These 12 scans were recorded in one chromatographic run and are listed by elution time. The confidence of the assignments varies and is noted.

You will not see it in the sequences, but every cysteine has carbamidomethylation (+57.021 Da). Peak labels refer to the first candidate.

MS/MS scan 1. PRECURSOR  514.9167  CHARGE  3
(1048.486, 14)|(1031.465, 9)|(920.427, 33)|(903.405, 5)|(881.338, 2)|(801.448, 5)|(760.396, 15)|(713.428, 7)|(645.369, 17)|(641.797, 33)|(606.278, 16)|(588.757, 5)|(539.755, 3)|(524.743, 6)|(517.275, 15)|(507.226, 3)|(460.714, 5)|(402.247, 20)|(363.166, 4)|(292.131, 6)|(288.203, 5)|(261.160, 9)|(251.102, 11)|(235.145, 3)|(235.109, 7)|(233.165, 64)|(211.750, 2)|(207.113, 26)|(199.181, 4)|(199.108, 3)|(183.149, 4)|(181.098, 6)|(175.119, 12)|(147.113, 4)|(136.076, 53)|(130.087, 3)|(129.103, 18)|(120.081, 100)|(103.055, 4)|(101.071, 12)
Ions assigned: 175.12 (y1 +R); 288.20 (y2 +L); 402.25 (y3 +N); 517.28 (y4 +N(deam)); 645.37 (y5 +K); 760.40 (y6 +D); 920.43 (y7 +C); 460.71 (y7++); 1048.49 (y8 +Q); 524.74 (y8++); 606.28 (y9++ +Y); 641.80 (y10++ +A); 261.16 (b2 +FI); 903.41 (y7-NH3); 1031.47 (y8-NH3); 233.17 (a2); 207.11 (internal-AY-CO); 235.11 (internal-AY); 292.13 (internal-YQ); 363.17 (internal-AYQ); 101.07 (imm. Q); 120.08 (imm. F); 136.08 (imm. Y)
Top candidate: FIAYQCDKN(deam)NLR (probable)
Intensity explained: 85%
Bonds covered: 10 of 11

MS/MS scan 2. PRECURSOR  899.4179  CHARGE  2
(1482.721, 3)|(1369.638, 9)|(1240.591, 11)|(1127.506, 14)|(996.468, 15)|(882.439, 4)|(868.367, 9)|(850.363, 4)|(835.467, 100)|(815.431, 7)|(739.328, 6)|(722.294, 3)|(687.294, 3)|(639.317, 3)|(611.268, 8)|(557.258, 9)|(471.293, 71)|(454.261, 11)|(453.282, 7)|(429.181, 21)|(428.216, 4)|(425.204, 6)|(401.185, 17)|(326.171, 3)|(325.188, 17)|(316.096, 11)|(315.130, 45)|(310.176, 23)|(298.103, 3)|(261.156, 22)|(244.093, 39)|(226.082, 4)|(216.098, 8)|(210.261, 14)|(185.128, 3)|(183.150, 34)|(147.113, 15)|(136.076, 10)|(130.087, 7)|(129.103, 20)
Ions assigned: 147.11 (y1 +K); 310.18 (y2 +Y); 425.20 (y3 +D); 611.27 (y5 +GE); 739.33 (y6 +Q); 868.37 (y7 +E); 996.47 (y8 +K); 1127.51 (y9 +M); 1240.59 (y10 +L); 1369.64 (y11 +E); 1482.72 (y12 +L); 244.09 (b2 +NE); 315.13 (b3 +A); 428.22 (b4 +L); 557.26 (b5 +E); 129.10 (y1-H2O); 130.09 (y1-NH3); 722.29 (y6-NH3); 850.36 (y7-H2O); 226.08 (b2-H2O); 298.10 (b3-NH3); 216.10 (a2); 185.13 (internal-AL); 136.08 (imm. Y)
Top candidate: NEALELMKEQGEDYK at M+1 (probable)
Intensity explained: 45%
Bonds covered: 12 of 14

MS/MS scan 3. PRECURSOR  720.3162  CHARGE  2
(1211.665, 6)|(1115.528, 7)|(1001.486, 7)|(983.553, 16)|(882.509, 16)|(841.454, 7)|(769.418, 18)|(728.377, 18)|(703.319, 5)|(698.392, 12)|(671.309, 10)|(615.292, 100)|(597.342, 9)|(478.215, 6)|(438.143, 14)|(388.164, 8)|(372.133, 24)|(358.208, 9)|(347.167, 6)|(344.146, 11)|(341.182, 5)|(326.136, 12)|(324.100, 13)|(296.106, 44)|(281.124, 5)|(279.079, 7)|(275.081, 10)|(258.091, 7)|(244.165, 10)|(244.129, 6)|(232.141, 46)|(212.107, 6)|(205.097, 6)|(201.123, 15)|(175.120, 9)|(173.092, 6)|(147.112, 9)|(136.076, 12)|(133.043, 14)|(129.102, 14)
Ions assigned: 147.11 (y1 +K); 244.17 (y2 +P); 358.21 (y3 +N); 615.29 (y5 +PC); 728.38 (y6 +I); 841.45 (y7 +L); 1001.49 (y8 +C); 1115.53 (y9 +N); 324.10 (b2 +CY); 438.14 (b3 +N); 129.10 (y1-H2O); 341.18 (y3-NH3); 133.04 (a1); 296.11 (a2); 258.09 (internal-PC); 275.08 (internal-NC); 372.13 (internal-PCN); 388.16 (internal-NCL); 136.08 (imm. Y)
Top candidate: CYNCLIPCNPK at M+1 (confident)
Intensity explained: 59%
Bonds covered: 8 of 10

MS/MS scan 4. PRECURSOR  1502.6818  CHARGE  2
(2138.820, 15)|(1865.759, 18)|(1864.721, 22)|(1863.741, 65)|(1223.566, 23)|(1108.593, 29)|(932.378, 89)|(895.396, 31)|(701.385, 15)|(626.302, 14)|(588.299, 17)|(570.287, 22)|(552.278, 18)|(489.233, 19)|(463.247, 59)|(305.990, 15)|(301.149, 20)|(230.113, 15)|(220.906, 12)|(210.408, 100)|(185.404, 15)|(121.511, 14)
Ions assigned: 463.25 (y3 +CRK); 895.40 (y7); 1223.57 (y10 +TNL); 489.23 (b5); 588.30 (b6 +V); 701.39 (b7 +I); 570.29 (b6-H2O); 301.15 (internal-TQA)
Top candidate: STTQAVIENNDEVSEYTNLSTEDCRK at M+1 (possible)

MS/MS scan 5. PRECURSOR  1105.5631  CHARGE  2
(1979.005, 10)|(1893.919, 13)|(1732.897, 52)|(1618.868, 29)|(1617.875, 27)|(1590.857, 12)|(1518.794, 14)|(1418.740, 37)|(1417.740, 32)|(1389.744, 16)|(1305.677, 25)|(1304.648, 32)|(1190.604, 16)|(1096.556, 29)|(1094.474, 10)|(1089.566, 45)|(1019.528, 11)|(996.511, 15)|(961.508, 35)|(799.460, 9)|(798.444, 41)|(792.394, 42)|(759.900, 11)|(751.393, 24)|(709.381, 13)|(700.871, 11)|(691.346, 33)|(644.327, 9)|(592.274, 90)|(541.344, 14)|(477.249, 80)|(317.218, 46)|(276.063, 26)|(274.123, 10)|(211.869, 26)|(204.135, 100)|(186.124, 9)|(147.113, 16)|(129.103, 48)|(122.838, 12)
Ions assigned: 147.11 (y1 +K); 204.14 (y2 +G); 317.22 (y3 +I); 477.25 (y4 +C); 592.27 (y5 +D); 691.35 (y6 +V); 792.39 (y7 +T); 1019.53 (y9 +NL); 541.34 (b5); 798.44 (b7 +QE); 961.51 (b8 +Y); 1089.57 (b9 +Q); 1190.60 (b10 +T); 1304.65 (b11 +N); 1417.74 (b12 +L); 709.38 (b12++); 1518.79 (b13 +T); 759.90 (b13++); 1617.88 (b14 +V); 1732.90 (b15 +D); 129.10 (y1-H2O); 186.12 (y2-H2O); 644.33 (b11-NH3++); 700.87 (b12-NH3++); 751.39 (b13-NH3++); 1389.74 (a12); 1096.56 (prec-NH3++); 274.12 (internal-CI); 276.06 (internal-DC); 1418.74 (b12 iso1); 1618.87 (b14 iso1)
Top candidate: AVTLRQEYQTNLTVDCIGK at M+1 (confident)
Intensity explained: 88%
Bonds covered: 13 of 18

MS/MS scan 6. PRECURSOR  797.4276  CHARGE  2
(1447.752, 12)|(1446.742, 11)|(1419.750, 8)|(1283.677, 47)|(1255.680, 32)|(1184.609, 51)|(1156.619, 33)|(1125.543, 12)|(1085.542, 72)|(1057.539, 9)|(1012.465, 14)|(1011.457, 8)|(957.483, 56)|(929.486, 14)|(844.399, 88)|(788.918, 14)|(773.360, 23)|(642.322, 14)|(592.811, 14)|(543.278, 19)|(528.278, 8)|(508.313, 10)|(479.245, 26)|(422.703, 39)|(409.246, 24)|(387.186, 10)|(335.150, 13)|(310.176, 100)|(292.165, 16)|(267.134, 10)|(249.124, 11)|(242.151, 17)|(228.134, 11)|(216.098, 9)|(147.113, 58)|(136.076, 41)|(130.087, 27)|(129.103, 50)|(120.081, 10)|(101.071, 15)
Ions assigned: 147.11 (y1 +K); 310.18 (y2 +Y); 409.25 (y3 +V); 508.31 (y4 +V); 528.28 (b4); 642.32 (b5 +N); 773.36 (b6 +M); 387.19 (b6++); 844.40 (b7 +A); 422.70 (b7++); 957.48 (b8 +I); 479.25 (b8++); 1085.54 (b9 +Q); 543.28 (b9++); 1184.61 (b10 +V); 592.81 (b10++); 1283.68 (b11 +V); 1446.74 (b12 +Y); 129.10 (y1-H2O); 130.09 (y1-NH3); 292.17 (y2-H2O); 929.49 (a8); 1156.62 (a10); 1255.68 (a11); 228.13 (internal-QV); 242.15 (internal-IQ); 101.07 (imm. Q); 136.08 (imm. Y); 1447.75 (b12 iso1)
Top candidate: RELENMAIQVVYK at M+1 (confident)
Intensity explained: 89%
Bonds covered: 9 of 12

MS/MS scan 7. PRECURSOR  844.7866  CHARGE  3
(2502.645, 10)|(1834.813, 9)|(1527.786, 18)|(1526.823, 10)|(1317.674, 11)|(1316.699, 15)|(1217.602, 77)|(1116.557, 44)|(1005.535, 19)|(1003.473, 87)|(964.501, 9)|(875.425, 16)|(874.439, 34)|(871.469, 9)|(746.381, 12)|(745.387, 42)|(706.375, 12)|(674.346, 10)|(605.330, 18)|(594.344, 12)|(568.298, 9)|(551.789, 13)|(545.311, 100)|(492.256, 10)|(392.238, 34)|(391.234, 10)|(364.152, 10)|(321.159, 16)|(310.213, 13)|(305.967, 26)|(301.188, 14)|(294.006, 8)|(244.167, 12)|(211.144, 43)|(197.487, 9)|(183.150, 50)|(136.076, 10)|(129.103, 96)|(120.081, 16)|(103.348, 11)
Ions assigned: 244.17 (y2 +PK); 301.19 (y3 +G); 545.31 (y5 +PF); 674.35 (y6 +E); 745.39 (y7 +A); 874.44 (y8 +E); 1003.47 (y9 +E); 1116.56 (y10 +I); 1217.60 (y11 +T); 1316.70 (y12 +V); 1526.82 (y14 +PI); 605.33 (b5); 706.38 (b6 +T); 1005.54 (b9 +GNK); 551.79 (b10++ +P); 129.10 (y1-H2O); 746.38 (b7-NH3); 183.15 (internal-PI-CO); 211.14 (internal-PI); 310.21 (internal-PIV); 364.15 (internal-AYE); 120.08 (imm. F); 136.08 (imm. Y)
Top candidate: KAYELTGNKPIVTIEEAEPFGPK at M+1 (confident)
Intensity explained: 77%
Bonds covered: 14 of 22

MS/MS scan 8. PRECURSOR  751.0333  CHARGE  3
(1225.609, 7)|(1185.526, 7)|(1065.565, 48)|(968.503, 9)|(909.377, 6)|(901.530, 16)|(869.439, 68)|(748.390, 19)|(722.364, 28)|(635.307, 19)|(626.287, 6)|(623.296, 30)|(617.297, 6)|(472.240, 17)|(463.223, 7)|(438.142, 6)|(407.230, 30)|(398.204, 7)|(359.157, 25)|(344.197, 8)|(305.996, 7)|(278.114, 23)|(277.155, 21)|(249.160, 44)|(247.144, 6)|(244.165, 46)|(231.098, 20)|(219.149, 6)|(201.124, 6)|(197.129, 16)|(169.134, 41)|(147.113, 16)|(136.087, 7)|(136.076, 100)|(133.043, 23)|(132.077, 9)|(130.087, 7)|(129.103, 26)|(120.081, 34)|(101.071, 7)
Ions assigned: 147.11 (y1 +K); 244.17 (y2 +P); 407.23 (y3 +Y); 623.30 (y5 +TD); 722.36 (y6 +V); 869.44 (y7 +F); 968.50 (y8 +V); 1065.57 (y9 +P); 1225.61 (y10 +C); 277.16 (b2 +YI); 635.31 (b5 +TEQ); 748.39 (b6 +I); 1185.53 (b9 +YNC); 129.10 (y1-H2O); 130.09 (y1-NH3); 617.30 (b5-H2O); 249.16 (a2); 169.13 (internal-PV-CO); 197.13 (internal-PV); 201.12 (internal-VT); 219.15 (internal-VF-CO); 231.10 (internal-TE); 247.14 (internal-VF); 278.11 (internal-YN); 344.20 (internal-PVF); 359.16 (internal-TEQ); 438.14 (internal-YNC); 463.22 (internal-FVTD); 472.24 (internal-ITEQ); 101.07 (imm. Q); 120.08 (imm. F); 133.04 (imm. C(cam)); 136.08 (imm. Y)
Top candidate: YITEQIYNCPVFVTDYPK at M+1 (confident)
Intensity explained: 93%
Bonds covered: 12 of 17

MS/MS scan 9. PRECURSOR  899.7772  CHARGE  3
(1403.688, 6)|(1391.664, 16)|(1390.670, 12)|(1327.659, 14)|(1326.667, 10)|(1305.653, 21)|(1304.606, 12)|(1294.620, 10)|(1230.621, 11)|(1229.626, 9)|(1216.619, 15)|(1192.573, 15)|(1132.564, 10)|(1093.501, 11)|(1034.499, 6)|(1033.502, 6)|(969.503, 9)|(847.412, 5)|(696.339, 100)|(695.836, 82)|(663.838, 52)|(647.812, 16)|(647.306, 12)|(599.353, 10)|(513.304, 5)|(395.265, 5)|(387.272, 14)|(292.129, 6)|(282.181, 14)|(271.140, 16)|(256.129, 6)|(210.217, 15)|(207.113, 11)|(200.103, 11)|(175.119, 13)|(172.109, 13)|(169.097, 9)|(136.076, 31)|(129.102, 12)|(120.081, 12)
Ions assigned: 175.12 (y1 +R); 387.27 (y3 +VL); 599.35 (y5 +PD); 1033.50 (y9); 647.31 (y11++ +PY); 1390.67 (y12 +P); 695.84 (y12++); 292.13 (b3 +AYG); 1093.50 (b10); 1192.57 (b11 +V); 1305.65 (b12 +I); 969.50 (y9-CH4SO); 1132.56 (y10-CH4SO); 1229.63 (y11-CH4SO); 1326.67 (y12-CH4SO); 663.84 (y12-CH4SO++); 207.11 (a2); 136.08 (imm. Y); 647.81 (y11++ iso1); 696.34 (y12++ iso1); 1034.50 (y9 iso1); 1230.62 (y11-CH4SO iso1); 1327.66 (y12-CH4SO iso1); 1391.66 (y12 iso1)
Top candidate: AYGIDCIGKDVIPPYGEM(ox)TPDVLR at M+2 (probable)
Intensity explained: 75%
Bonds covered: 9 of 23

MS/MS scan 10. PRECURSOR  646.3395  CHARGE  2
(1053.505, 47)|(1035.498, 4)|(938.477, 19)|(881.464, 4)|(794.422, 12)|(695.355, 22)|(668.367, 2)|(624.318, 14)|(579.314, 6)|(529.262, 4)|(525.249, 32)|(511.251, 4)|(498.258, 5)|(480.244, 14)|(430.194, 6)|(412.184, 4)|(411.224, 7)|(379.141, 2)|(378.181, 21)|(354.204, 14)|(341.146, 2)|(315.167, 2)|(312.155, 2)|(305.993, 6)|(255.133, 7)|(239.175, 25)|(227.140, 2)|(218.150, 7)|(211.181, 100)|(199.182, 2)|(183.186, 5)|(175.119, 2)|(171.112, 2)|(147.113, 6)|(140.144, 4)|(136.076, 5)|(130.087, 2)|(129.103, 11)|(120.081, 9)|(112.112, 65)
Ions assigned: 147.11 (y1 +K); 218.15 (y2 +A); 378.18 (y3 +C); 525.25 (y4 +F); 624.32 (y5 +V); 695.36 (y6 +A); 794.42 (y7 +V); 881.46 (y8 +S); 938.48 (y9 +G); 1053.51 (y10 +D); 239.18 (b2 +(+26)-VL); 354.20 (b3 +D); 411.22 (b4 +G); 498.26 (b5 +S); 668.37 (b7 +VA); 129.10 (y1-H2O); 130.09 (y1-NH3); 1035.50 (y10-H2O); 480.24 (b5-H2O); 579.31 (b6-H2O); 211.18 (a2); 171.11 (internal-VA); 315.17 (internal-GSVA); 379.14 (internal-FCA); 120.08 (imm. F)
Top candidate: (+26)-VLDGSVAVFCAK (probable)
Intensity explained: 76%
Bonds covered: 10 of 11

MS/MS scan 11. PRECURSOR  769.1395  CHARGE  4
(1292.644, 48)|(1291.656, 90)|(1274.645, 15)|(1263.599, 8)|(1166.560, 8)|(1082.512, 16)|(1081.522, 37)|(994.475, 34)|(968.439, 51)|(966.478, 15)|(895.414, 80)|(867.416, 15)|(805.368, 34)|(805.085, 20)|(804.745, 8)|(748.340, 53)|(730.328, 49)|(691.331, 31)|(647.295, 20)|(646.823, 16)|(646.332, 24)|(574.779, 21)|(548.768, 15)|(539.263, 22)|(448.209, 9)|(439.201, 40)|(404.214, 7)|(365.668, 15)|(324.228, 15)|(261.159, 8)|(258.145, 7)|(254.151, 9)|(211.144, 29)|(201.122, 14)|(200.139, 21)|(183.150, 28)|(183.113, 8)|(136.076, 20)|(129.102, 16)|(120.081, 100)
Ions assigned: 404.21 (y3 +EQK); 691.33 (y6 +GTE); 805.37 (y7 +N); 968.44 (y8 +Y); 1081.52 (y9 +L); 1291.66 (y11 +PI); 646.33 (y11++); 647.30 (b6); 748.34 (b7 +T); 895.41 (b8 +F); 448.21 (b8++); 994.48 (b9 +V); 1166.56 (b11 +TA); 129.10 (y1-H2O); 258.15 (y2-NH3); 1274.65 (y11-NH3); 730.33 (b7-H2O); 365.67 (b7-H2O++); 439.20 (b8-H2O++); 539.26 (b10-H2O++); 574.78 (b11-H2O++); 867.42 (a8); 183.11 (internal-VT-H2O); 183.15 (internal-LP-CO); 201.12 (internal-VT); 211.14 (internal-LP); 324.23 (internal-LPI); 120.08 (imm. F); 136.08 (imm. Y)
Top candidate: RCASTATFVTAGSSLASLPILYNGTEEQK at M+1 (probable)
Intensity explained: 83%
Bonds covered: 11 of 28

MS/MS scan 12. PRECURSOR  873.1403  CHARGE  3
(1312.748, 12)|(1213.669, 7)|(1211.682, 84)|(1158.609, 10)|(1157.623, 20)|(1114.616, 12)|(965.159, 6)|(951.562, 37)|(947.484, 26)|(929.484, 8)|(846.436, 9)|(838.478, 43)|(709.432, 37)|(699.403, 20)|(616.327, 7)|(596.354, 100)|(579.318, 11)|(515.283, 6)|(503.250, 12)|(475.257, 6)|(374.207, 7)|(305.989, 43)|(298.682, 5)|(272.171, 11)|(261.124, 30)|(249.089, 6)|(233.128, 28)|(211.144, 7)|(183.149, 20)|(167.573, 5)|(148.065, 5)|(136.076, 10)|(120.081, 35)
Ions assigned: 272.17 (y2 +PR); 596.35 (y5 +PNL); 298.68 (y5++); 709.43 (y6 +I); 838.48 (y7 +E); 951.56 (y8 +L); 1114.62 (y9 +Y); 1211.68 (y10 +P); 1312.75 (y11 +T); 515.28 (b5); 699.40 (b7 +AL); 846.44 (b8 +M(ox)); 947.48 (b9 +T); 1157.62 (b11 +PI); 579.32 (b11++); 929.48 (b9-H2O); 183.15 (internal-PI-CO); 211.14 (internal-PI); 233.13 (internal-PY-CO); 249.09 (internal-M(ox)T); 261.12 (internal-PY); 374.21 (internal-PYL); 475.26 (internal-TPYL); 503.25 (internal-PYLE); 120.08 (imm. F); 136.08 (imm. Y)
Top candidate: KGDTIALM(ox)TPIFTPYLEIPNLPR at M+1 (confident)
Intensity explained: 88%
Bonds covered: 13 of 22

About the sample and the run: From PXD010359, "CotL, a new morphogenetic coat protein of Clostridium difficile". Sample species: Clostridioides difficile 630. The study characterises CotL, a spore coat protein of Clostridioides difficile needed for assembly of the spore coat and exosporium. Shotgun proteomics of purified spores was used to identify spore proteins. Only one run, from strain 630 spores, is deposited here. Recorded for this sample: strain: 630; material: spores; extract: total spore proteins, urea 8 M. The sample was digested using trypsin. The instrument was Q Exactive HF, and the fragmentation method was HCD.